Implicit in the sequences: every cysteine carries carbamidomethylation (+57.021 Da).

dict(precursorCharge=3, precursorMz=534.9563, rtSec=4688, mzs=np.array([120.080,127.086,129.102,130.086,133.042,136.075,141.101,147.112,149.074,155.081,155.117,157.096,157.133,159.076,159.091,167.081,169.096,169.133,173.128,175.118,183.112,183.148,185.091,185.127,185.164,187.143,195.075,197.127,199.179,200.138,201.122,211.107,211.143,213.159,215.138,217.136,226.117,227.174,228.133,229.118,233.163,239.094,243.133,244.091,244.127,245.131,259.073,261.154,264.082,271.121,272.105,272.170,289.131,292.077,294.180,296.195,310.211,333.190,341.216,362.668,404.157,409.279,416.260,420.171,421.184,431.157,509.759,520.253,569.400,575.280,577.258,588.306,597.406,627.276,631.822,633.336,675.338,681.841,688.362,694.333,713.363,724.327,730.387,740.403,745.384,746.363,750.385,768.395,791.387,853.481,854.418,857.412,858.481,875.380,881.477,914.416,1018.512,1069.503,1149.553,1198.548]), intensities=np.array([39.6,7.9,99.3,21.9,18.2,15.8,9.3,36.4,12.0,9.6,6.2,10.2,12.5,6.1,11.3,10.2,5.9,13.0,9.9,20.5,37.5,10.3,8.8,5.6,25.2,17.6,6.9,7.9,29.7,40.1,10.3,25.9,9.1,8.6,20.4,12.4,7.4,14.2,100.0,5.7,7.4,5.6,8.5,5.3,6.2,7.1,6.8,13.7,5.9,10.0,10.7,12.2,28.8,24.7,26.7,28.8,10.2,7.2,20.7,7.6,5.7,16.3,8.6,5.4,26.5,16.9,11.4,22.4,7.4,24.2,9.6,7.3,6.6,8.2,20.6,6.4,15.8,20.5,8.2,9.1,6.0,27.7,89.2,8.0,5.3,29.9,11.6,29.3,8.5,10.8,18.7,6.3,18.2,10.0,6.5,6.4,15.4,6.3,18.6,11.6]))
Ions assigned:
m/z 129.10: y_1-H2O+
m/z 130.09: y_1-NH3+
m/z 133.04: imm. C(cam)
m/z 147.11: y_1+
m/z 200.14: a_2+
m/z 211.11: b_2-NH3+
m/z 228.13: b_2+
m/z 244.13: y_2-NH3+
m/z 261.15: y_2+
m/z 310.21: int PIV
m/z 341.22: b_3+
m/z 404.16: y_3-NH3+
m/z 420.17: int MCK
m/z 421.18: y_3+
m/z 509.76: y_8++
m/z 520.25: y_4+
m/z 575.28: y_9++
m/z 631.82: y_10++
m/z 633.34: y_5+
m/z 688.36: y_11++
m/z 713.36: y_6-NH3+
m/z 730.39: y_6+
m/z 858.48: y_7+
m/z 1018.51: y_8+
m/z 1149.55: y_9+
Peptide call: LNIIMCKPIVCNK
Conf.: 99%
Alternatives: nothing close
Elemental formula: C69H123N19O18S3
Precursor neutral mass: 1601.847 Da
Stretches of unproven order: L1-N2
Probable second peptide in the scan: IEGRPGASLPSMDFK [z=3] - b_2+ 243.13, y_2+ 294.18, y_5+ 627.28, y_6+ 724.33, b_8+ 768.40, b_9+ 881.48

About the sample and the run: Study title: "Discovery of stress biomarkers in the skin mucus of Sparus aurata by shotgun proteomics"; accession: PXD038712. Sample origin: Sparus aurata. Sample conditions: material: skin mucus; treatment: hypoxia. Enzyme used for proteolysis: trypsin. Source instrument: Q Exactive.